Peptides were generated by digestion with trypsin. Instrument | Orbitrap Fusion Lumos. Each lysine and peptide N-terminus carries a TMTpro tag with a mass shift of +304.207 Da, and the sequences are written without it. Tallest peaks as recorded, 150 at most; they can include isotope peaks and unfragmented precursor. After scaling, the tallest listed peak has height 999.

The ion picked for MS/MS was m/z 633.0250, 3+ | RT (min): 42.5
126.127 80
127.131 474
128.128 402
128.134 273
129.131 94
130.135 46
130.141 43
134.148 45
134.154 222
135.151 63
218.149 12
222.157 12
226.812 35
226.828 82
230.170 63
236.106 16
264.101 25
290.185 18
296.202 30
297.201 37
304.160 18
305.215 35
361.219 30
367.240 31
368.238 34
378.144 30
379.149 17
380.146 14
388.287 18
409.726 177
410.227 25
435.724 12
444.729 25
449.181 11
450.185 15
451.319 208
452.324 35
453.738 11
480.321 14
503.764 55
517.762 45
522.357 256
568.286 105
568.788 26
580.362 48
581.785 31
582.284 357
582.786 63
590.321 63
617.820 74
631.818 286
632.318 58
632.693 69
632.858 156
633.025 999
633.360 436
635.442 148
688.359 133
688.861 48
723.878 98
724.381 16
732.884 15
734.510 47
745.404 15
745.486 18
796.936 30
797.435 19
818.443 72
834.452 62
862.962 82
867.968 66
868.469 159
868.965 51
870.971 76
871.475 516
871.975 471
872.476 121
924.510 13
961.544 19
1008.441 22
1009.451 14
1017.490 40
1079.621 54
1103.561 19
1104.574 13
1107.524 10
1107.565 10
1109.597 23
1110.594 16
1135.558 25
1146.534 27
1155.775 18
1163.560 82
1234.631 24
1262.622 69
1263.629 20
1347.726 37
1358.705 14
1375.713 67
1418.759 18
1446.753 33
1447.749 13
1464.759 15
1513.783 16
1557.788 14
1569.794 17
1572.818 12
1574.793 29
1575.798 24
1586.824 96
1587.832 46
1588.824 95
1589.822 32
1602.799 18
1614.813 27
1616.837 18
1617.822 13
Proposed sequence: GRGQDSEEVIAK (99%)
Mods: only the fixed ones
Molecular formula: C68[13C]14H139N19[15N]4O27
Calculated mass: 1896.0562 Da
Precursor error: -1.6 ppm
Intensity explained: 58%
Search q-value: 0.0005
Neutral mass: 1896.053 Da
Ions assigned:
ion	m/z
y1	451.319
y2	522.357
y3	635.442
y4	734.510
y7	1079.621
b5	818.443
b5²⁺	409.726
b7²⁺	517.762
b8	1163.560
b8²⁺	582.284
b9	1262.622
b10	1375.713
b10²⁺	688.359
b11	1446.753
b11²⁺	723.878
b6-NH3²⁺	444.729
b7-NH3	1017.490
b8-NH3	1146.534
a8	1135.558
a9	1234.631
a10	1347.726
a11	1418.759
p³⁺	633.025
cleaved tag	305.215
tag reporter	126.127
tag reporter	127.131
tag reporter	128.128
tag reporter	128.134
tag reporter	129.131
tag reporter	130.135
tag reporter	130.141
tag reporter	134.148
tag reporter	134.154
tag reporter	135.151
b5²⁺ 13C	410.227
y1 13C	452.324
b8²⁺ 13C	582.786
p³⁺ 13C	633.360
b10²⁺ 13C	688.861
b11²⁺ 13C	724.381
b9 13C	1263.629
b11 13C	1447.749